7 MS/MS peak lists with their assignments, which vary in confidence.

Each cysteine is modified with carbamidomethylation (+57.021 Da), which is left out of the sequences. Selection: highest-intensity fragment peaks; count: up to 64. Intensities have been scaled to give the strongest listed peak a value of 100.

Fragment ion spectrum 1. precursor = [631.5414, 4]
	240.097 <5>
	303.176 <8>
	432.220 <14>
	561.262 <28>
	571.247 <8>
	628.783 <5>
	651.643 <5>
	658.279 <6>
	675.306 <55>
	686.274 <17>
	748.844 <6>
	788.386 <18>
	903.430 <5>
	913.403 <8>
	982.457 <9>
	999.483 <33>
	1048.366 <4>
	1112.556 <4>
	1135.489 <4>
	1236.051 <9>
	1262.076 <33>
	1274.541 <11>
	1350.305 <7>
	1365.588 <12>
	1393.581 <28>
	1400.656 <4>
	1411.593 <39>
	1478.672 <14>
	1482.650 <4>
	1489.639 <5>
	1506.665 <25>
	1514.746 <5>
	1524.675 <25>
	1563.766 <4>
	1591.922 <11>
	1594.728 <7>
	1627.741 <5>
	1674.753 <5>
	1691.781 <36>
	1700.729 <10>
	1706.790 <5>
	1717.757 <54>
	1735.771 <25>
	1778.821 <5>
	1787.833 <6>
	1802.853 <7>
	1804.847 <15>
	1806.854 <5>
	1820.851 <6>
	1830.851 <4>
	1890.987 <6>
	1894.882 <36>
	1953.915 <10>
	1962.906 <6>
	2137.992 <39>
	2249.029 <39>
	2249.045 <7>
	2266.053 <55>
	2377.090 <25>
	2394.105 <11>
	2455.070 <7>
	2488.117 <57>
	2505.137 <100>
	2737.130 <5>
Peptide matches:
#1 EQQNAFYEILHLPNLNEEQR with a calcium ion in place of two protons (+37.947 Da) (unlocalised) | 90%
Observed mass: 2522.136 Da
Assignments:
- b2-H2O, 240.097
- y2, 303.176
- y3, 432.220
- y4, 561.262
- b5, 571.247
- y15+++, 651.643
- y5-NH3, 658.279
- y5, 675.306
- y6, 788.386
- y14++, 903.430
- y8-NH3, 982.457
- y8, 999.483
- b8, 1048.366
- parent++, 1262.076
- b10, 1274.541
- b11-H2O, 1393.581
- b11, 1411.593
- b12-H2O, 1506.665
- b12, 1524.675
- b14-H2O, 1717.757
- b14, 1735.771
- y14-H2O, 1787.833
- b15-H2O, 1830.851
- b16, 1962.906
- y17, 2137.992
- y18-NH3, 2249.029
- y18, 2266.053
- y19-NH3, 2377.090
- y19, 2394.105

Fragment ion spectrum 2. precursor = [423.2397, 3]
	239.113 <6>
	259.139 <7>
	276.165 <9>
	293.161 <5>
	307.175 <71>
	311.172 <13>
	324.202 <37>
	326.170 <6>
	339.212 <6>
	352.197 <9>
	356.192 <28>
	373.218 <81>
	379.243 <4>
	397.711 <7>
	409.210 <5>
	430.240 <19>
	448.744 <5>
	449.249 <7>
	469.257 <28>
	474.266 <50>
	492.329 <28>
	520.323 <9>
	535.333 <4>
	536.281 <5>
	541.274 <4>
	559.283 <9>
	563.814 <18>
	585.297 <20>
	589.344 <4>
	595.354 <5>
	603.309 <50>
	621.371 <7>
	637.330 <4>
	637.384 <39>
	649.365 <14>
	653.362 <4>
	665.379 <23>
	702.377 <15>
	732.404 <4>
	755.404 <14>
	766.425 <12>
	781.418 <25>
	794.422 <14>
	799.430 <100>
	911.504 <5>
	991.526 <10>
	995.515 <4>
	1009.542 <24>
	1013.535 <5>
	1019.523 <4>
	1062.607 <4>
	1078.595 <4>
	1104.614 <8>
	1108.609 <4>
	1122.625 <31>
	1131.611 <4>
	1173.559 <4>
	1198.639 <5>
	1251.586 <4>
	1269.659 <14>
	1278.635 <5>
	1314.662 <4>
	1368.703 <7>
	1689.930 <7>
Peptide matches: unknown
Observed mass: 1266.697 Da

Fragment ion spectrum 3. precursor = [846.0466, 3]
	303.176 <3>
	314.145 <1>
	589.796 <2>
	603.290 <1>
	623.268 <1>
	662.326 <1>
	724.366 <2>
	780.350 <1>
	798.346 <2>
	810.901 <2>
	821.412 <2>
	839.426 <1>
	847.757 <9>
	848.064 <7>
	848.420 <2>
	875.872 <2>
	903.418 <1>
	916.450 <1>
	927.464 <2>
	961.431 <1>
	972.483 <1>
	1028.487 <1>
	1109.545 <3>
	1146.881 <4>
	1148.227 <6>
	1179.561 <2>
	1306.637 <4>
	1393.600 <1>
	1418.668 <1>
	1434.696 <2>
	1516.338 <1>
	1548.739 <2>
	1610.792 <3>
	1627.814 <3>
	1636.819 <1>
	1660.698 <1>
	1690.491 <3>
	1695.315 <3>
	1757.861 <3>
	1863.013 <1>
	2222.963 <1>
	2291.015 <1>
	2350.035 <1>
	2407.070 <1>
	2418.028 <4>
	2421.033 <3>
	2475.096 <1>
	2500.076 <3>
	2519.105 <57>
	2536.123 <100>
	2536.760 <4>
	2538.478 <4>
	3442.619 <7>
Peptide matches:
#1 QGGASQSDKTPEELFHPLGADSQV, carrying a calcium ion in place of two protons (+37.947 Da) at an undetermined site | 40%
#2 none of these | 60%
Observed mass: 2535.118 Da
Assignments:
- b4, 314.145
- y14-NH3++, 780.350
- b15-H2O++, 798.346
- b16++, 875.872
- y16++, 903.418
- y15-NH3, 1660.698
- y20, 2222.963
- b22, 2291.015
- parent, 2536.123

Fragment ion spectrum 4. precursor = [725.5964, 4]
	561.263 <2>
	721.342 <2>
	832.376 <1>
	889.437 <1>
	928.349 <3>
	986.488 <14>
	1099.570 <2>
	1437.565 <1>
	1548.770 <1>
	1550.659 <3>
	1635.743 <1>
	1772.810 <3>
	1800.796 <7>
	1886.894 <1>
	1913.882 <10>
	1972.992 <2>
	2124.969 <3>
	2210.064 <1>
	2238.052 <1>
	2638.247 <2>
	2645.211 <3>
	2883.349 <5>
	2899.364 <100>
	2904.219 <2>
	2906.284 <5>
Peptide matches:
#1 FNKEQQNAFYEILHLPNLTEEQR with a calcium ion in place of two protons (+37.947 Da); the site is not settled | 40%
#2 none of these | 60%
Observed mass: 2898.356 Da
Assignments:
- y4, 561.263
- parent-NH3++++, 721.342
- b13++, 832.376
- y7, 889.437
- y8, 986.488
- y9, 1099.570
- b11, 1437.565
- b12, 1550.659
- a14, 1772.810
- b14, 1800.796
- b15, 1913.882
- b17, 2124.969
- a18, 2210.064
- b18, 2238.052
- y21, 2638.247
- parent, 2899.364

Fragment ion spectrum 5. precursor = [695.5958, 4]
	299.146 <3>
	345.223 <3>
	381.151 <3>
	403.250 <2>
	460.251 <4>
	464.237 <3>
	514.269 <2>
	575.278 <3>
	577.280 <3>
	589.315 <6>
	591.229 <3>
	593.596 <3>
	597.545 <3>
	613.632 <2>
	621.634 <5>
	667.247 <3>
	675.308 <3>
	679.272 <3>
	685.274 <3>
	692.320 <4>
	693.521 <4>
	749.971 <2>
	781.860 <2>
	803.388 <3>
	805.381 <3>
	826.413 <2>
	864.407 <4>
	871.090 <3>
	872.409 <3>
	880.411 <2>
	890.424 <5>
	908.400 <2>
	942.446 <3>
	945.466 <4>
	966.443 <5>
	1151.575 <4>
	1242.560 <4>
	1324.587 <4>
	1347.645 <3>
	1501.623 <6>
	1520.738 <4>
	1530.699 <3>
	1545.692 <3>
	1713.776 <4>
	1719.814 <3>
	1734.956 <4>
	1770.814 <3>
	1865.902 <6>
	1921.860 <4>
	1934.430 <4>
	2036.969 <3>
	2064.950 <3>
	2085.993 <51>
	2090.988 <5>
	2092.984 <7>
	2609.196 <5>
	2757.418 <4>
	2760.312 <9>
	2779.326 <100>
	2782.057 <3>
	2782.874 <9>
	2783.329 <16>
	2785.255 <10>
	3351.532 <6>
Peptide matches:
#1 GISLNPEQWSQLKEQISDIDDAVR with a potassium ion in place of a proton (+37.956 Da); the site is not settled | 40%
#2 none of these | 60%
Observed mass: 2778.354 Da
Assignments:
- y3, 345.223
- y4, 460.251
- y5, 575.278
- y7, 803.388
- y8-H2O, 872.409
- b15-NH3++, 880.411
- y8, 890.424
- b16++, 945.466
- y22, 2609.196
- parent, 2779.326

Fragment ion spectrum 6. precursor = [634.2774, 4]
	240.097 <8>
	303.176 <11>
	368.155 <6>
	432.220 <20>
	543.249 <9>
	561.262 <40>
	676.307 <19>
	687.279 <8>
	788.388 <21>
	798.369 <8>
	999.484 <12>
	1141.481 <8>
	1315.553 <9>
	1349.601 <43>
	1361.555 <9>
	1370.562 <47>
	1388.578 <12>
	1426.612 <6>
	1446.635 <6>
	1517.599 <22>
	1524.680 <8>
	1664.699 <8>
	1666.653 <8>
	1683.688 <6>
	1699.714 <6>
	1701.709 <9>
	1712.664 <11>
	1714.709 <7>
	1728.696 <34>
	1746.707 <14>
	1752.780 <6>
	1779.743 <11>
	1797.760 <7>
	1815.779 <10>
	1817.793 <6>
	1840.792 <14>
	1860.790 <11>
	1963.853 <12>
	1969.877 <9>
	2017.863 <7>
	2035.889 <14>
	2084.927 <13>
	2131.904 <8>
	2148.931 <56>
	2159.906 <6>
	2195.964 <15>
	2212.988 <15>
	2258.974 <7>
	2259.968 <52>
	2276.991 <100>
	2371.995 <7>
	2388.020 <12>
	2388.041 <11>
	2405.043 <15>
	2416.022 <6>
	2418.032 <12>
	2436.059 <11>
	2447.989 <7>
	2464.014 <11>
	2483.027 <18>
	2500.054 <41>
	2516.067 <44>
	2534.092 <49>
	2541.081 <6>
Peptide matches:
#1 EQQNAFYEILNM[Oxidation]PNLNEEQR with a calcium ion in place of two protons (+37.947 Da); the site is not settled | 90%
Observed mass: 2533.080 Da
Assignments:
- b2-H2O, 240.097
- y2, 303.176
- b3-H2O, 368.155
- y3, 432.220
- y4-H2O, 543.249
- y4, 561.262
- y6, 788.388
- y8, 999.484
- b11-H2O, 1370.562
- b11, 1388.578
- b12-H2O, 1517.599
- b14-H2O, 1728.696
- b14, 1746.707
- y14-CH4SO, 1752.780
- y15, 1963.853
- y16-NH3, 2017.863
- y17-CH4SO, 2084.927
- y17-NH3, 2131.904
- y17, 2148.931
- y18-CH4SO, 2212.988
- y18-H2O, 2258.974
- y18-NH3, 2259.968
- y18, 2276.991
- y19-NH3, 2388.020
- y19, 2405.043
- parent, 2534.092

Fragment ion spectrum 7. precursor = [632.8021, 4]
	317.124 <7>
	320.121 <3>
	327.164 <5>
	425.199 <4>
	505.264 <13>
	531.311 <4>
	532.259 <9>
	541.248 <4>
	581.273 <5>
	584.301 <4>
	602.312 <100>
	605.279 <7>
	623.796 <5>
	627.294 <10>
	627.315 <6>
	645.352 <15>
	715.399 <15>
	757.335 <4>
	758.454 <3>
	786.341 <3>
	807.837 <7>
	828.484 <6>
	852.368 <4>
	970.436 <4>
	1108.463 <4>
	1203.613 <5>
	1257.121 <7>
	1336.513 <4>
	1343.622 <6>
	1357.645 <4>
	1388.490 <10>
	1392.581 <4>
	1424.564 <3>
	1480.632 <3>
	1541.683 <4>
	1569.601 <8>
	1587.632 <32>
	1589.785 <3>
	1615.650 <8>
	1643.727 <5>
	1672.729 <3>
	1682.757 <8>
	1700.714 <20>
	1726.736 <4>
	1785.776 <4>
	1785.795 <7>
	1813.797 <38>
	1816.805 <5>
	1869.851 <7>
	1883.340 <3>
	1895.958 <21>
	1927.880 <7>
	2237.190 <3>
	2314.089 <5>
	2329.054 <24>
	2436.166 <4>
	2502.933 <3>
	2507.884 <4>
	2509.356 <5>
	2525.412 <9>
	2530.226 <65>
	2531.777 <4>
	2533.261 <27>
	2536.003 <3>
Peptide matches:
#1 AKPYEGSILEADCDILIPAASEK, carrying a calcium ion in place of two protons (+37.947 Da) at an undetermined site | 40%
#2 none of these | 60%
Observed mass: 2527.179 Da
Assignments:
- internal PAAS, 327.164
- y5, 505.264
- y6-H2O, 584.301
- y6, 602.312
- y7, 715.399
- y8, 828.484
- b14-H2O, 1569.601
- b14, 1587.632
- a15, 1672.729
- y15, 1682.757
- b15, 1700.714
- a16, 1785.795
- b16, 1813.797
- y21, 2329.054

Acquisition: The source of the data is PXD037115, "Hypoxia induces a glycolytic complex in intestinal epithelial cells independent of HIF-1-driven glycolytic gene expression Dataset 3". Biological source: Homo sapiens. Cleaved with trypsin. Acquisition instrument: Q Exactive. Peaks come from MaxQuant's processed lists, in which most multiply charged fragments are given as 1+.